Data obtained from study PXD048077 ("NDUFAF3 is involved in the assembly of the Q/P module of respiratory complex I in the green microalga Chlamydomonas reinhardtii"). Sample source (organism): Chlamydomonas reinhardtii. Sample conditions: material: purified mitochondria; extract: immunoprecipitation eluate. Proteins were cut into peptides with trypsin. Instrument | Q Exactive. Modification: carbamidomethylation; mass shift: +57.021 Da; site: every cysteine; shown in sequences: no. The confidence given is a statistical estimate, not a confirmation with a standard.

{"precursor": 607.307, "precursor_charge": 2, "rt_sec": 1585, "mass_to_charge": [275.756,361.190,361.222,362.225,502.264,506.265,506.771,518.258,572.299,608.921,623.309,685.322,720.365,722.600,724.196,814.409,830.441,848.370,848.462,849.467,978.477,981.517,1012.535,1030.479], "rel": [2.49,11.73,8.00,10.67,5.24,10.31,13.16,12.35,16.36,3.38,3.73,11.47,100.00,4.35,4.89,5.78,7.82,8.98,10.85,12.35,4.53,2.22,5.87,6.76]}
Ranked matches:
1. AMYKPFDSVR, high, 99%
PTMs: none
Calculated mass: 1212.5961 Da
Bonds covered: 5 of 9
From protein: Putative NADH:ubiquinone oxidoreductase 39 kDa subunit (CHLRE_10g434450v5, Q6V506)
Position in protein: 303-312
Protein's organism: Chlamydomonas reinhardtii
Precursor neutral mass: 1212.599 Da
Order not shown by the fragments: A1-M2, F6-D7, S8-R10
Fragment matches: 361.222: y3, 506.265: y8^2+, 623.309: y5, 720.365: y6, 830.441: y7-H2O, 848.462: y7